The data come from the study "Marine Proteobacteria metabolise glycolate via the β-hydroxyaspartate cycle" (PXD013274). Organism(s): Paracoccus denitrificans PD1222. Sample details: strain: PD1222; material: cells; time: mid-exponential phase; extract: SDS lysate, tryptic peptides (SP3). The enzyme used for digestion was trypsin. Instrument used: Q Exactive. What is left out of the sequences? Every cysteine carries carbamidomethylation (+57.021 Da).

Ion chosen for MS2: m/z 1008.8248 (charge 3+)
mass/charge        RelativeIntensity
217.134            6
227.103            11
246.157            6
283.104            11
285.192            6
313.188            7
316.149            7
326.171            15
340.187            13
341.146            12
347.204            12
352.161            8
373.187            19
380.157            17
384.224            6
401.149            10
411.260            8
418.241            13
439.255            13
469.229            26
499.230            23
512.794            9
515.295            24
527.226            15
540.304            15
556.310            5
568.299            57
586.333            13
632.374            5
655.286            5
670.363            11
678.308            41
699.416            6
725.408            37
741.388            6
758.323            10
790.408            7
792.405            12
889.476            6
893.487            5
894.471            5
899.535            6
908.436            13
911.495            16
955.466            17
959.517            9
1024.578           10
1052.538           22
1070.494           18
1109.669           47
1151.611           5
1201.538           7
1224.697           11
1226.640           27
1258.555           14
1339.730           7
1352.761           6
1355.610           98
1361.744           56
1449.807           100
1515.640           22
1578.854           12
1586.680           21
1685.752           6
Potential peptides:
1. AAGLATANAGLISDIVACPGMDYCTLATAR (99%)
Formula: C127H210N36O43S3
Precursor error: +0.4 ppm
Share of listed intensity explained: 41%
Bond coverage: 20 of 29
From protein: Nitrite/sulfite reductase, hemoprotein beta-component, ferrodoxin domain protein (Pden_0655, A1AZS3)
Location: 396-425
Measured neutral mass: 3023.453 Da
Order not fixed by the main ion series: A1-L4, T6-A7, N8-A9, G10-L11, S13-D14, T25-L26, A29-R30
Matched peaks:
246.157	y(2)
285.192	a(4)
313.188	b(4)
316.149	ISD internal
347.204	y(3)
384.224	b(5)
401.149	PGMD internal
418.241	y(4)
469.229	y(8)-H2O²⁺
556.310	b(7)
632.374	y(6)
678.308	y(12)²⁺
741.388	b(9)
758.323	y(13)²⁺
792.405	y(7)
893.487	b(11)-H2O
894.471	b(11)-NH3
911.495	b(11)
955.466	y(8)
1024.578	b(12)
1070.494	y(9)
1201.538	y(10)
1226.640	b(14)
1258.555	y(11)
1339.730	b(15)
1355.610	y(12)
1515.640	y(13)
1586.680	y(14)
1685.752	y(15)